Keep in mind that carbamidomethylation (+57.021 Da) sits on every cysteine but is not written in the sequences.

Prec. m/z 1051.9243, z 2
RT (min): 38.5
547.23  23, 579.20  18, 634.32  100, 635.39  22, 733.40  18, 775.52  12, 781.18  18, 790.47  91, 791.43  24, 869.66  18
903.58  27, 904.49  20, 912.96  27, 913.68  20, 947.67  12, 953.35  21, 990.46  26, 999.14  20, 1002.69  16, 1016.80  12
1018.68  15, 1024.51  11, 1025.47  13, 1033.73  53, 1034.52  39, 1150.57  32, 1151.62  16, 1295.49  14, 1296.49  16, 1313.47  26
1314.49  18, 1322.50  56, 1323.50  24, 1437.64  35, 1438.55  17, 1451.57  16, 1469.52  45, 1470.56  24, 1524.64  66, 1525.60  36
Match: YDSGGVSN[+0.9840]GDCSLGVSGDEAR (confidence 98%)
Molecular formula: C82H127N25O38S
Precursor mass error: -7.3 ppm
Bond coverage: 12 of 20
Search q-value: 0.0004
Protein: Inactive phospholipase C-like protein 2 (Plcl2, Q8K394)
Neutral mass: 2101.834 Da
Peaks accounted for: {"547.23": "y5", "634.32": "y6", "733.40": "y7", "790.47": "y8", "903.58": "y9", "990.46": "y10", "1150.57": "y11", "1322.50": "y13", "1437.64": "y14", "1524.64": "y15", "869.66": "y18++", "912.96": "y19++", "579.20": "b6", "781.18": "b8", "953.35": "b10", "1313.47": "b13", "1469.52": "b15", "1295.49": "b13-H2O", "1296.49": "b13-NH3", "1451.57": "b15-H2O", "635.39": "y6 isotope", "791.43": "y8 isotope", "904.49": "y9 isotope", "1151.62": "y11 isotope", "1314.49": "b13 isotope", "1323.50": "y13 isotope", "1438.55": "y14 isotope", "1470.56": "b15 isotope", "1525.60": "y15 isotope"}

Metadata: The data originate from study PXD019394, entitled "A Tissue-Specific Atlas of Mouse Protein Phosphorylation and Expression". Species: Mus musculus. Experimental condition: run type: fraction series; material: brain; extract: whole proteome, in-gel tryptic digest; fraction: 4. Digested with trypsin. The instrument was LTQ Orbitrap, and the fragmentation method was CID. Fragment tolerance: 0.5 m/z.